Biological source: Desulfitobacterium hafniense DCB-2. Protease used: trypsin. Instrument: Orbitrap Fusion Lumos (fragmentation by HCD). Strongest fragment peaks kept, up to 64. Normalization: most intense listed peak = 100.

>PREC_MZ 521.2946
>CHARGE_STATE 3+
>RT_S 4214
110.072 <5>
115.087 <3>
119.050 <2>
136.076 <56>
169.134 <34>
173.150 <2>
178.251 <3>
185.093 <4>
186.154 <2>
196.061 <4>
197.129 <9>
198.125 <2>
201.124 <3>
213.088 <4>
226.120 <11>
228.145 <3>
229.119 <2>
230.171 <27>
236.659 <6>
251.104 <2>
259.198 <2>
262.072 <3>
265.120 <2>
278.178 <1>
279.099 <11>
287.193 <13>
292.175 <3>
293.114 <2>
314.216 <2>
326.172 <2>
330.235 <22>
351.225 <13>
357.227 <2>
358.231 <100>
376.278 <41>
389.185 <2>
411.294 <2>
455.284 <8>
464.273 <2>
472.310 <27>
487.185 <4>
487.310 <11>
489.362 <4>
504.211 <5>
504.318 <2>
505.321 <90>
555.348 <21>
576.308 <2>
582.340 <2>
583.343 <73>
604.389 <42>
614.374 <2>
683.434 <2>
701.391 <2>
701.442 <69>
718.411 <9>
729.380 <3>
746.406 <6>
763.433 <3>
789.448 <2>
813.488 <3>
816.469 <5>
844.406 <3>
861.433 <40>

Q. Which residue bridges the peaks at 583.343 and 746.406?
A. A residue mass of 163.063, that of tyrosine (Y), matches the observed gap of 163.063.

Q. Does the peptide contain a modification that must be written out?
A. Yes, list a TMT 6/10/11-plex tag on the N-terminus and a TMT 6/10/11-plex tag on K10.

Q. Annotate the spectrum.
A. 376.278: y1; 505.321: y2; 604.389: y3; 701.442: y4; 351.225: y4 2+; 816.469: y5; 287.193: b1; 358.231: b2; 455.284: b3; 583.343: b4; 746.406: b5; 861.433: b6; 487.310: y2-H2O; 683.434: y4-H2O; 729.380: b5-NH3; 844.406: b6-NH3; 259.198: a1; 330.235: a2; 555.348: a4; 718.411: a5; 169.134: int PV-CO; 185.093: int DP-CO; 197.129: int PV; 198.125: int PQ-CO; 201.124: int VE-CO; 213.088: int DP; 226.120: int PQ; 229.119: int VE; 251.104: int YD-CO; 279.099: int YD; 326.172: int PVE; 389.185: int PQY; 504.211: int PQYD; 136.076: immonium Y; 230.171: cleaved tag

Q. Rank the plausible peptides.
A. [TMT6plex]-GAPQYDPVEK[TMT6plex] (high, 99%)

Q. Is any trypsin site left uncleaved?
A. Missed cleavages: none.

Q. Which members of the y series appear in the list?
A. y1, y2, y3, y4 and y5.

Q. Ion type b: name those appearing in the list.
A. b1, b2, b3, b4, b5 and b6.